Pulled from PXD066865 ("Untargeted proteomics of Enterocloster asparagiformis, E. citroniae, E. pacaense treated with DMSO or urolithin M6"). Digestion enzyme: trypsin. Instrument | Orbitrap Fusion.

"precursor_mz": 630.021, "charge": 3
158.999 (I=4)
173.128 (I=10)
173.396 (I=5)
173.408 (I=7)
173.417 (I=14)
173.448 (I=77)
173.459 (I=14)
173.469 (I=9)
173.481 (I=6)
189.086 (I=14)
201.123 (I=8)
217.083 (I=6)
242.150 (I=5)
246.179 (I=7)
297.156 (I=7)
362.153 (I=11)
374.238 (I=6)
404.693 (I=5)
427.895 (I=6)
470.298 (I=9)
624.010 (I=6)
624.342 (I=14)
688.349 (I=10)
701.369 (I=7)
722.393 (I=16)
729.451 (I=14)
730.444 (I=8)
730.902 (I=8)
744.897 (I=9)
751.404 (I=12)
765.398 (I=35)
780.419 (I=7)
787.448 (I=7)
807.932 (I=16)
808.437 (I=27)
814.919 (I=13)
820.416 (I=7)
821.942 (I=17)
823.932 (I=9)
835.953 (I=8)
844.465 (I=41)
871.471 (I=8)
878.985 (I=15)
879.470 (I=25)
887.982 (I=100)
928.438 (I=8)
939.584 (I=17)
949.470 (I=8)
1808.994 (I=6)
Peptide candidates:
- ISNIQEILPLLEQIVK with a calcium ion in place of two protons (+37.947 Da) (unlocalised) (0.40)
Observed mass: 1887.041 Da
Ions assigned: a2 at 173.128, b2 at 201.123, int IQ at 242.150, y2 at 246.179, b3-H2O at 297.156, y8^2 at 470.298, p-H2O^3 at 624.010, p-NH3^3 at 624.342, y12-NH3^2 at 722.393, y6 at 729.451, y12^2 at 730.902, y13^2 at 787.448, y14-NH3^2 at 835.953, y14^2 at 844.465, y15-H2O^2 at 878.985, y15-NH3^2 at 879.470, y15^2 at 887.982, y8 at 939.584, b8 at 949.470